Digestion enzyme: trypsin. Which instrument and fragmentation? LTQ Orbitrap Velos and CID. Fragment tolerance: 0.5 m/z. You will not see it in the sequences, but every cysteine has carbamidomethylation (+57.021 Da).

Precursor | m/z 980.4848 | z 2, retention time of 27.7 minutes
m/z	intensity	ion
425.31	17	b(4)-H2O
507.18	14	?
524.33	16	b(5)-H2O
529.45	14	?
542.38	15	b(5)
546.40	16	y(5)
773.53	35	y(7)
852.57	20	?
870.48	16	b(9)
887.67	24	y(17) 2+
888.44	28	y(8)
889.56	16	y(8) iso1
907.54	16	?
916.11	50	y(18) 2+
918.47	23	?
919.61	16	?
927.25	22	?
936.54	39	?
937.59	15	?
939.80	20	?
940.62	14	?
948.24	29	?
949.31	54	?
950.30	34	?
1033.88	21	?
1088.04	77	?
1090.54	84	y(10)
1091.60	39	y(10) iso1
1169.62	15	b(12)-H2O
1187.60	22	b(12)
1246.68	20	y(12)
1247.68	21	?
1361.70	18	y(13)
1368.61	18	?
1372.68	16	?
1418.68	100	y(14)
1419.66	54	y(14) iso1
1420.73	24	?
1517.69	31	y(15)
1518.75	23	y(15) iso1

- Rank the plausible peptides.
  EGKQVGS(+27.99)GVTTDQVQAEAK [0.90]

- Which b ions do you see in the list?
  b5, b9 and b12.

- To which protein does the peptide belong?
  Immunoglobulin heavy constant mu (IGHM, P01871), residues 151 to 169; the same sequence is also encoded elsewhere (other genes: 1).

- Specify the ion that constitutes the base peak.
  The ion y(14) gives the peak at m/z 1418.68; it corresponds to the last 14 residues (GSGVTTDQVQAEAK), charge 1+.